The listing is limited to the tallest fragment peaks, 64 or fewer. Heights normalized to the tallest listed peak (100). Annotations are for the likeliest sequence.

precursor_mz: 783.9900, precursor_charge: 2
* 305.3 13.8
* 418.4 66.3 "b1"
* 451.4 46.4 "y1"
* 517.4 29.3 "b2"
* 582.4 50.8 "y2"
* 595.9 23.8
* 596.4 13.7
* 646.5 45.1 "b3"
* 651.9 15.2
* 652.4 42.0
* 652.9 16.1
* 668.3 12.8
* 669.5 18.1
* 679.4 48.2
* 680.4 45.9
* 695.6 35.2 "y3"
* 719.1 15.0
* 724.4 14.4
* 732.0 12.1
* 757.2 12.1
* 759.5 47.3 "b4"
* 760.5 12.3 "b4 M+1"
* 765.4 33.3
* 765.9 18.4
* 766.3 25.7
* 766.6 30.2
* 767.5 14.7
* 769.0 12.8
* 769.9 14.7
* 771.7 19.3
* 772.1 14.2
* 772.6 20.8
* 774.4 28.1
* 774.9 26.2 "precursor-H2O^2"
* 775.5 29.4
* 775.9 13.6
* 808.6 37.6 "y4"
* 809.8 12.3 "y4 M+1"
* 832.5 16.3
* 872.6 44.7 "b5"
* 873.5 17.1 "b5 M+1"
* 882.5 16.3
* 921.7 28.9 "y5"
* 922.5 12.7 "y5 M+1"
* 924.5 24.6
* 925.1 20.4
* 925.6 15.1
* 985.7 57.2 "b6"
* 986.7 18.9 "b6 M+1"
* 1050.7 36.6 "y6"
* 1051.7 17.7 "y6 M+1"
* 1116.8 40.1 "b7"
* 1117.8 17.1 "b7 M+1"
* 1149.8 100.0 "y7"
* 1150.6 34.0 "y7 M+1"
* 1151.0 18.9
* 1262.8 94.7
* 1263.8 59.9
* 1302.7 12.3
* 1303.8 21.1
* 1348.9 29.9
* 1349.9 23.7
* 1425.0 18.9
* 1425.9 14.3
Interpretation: [iTRAQ8plex]-IVEILLMK[iTRAQ8plex]
Chance of being right: 0.99
Also possible: none found
Error: -24.6 ppm | Intensity explained: 46% | Backbone bonds with an ion: 7 of 7 | Measured neutral mass: 1565.965 Da

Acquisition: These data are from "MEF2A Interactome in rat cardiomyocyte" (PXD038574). Species sampled: Rattus norvegicus. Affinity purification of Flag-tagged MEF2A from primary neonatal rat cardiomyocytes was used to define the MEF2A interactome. Sample conditions: strain: Sprague Dawley; material: primary neonatal cardiomyocytes; treatment: anti-Flag immunoprecipitation; medium: DMEM/F12 with 10% fetal bovine serum; mixed conditions: 3 Flag-MEF2A transfected and 3 non-transfected control IPs. Proteins were subjected to digestion with trypsin. Precursors were fragmented using CID; instrument: Orbitrap Fusion. Fragment tolerance: 0.5 m/z.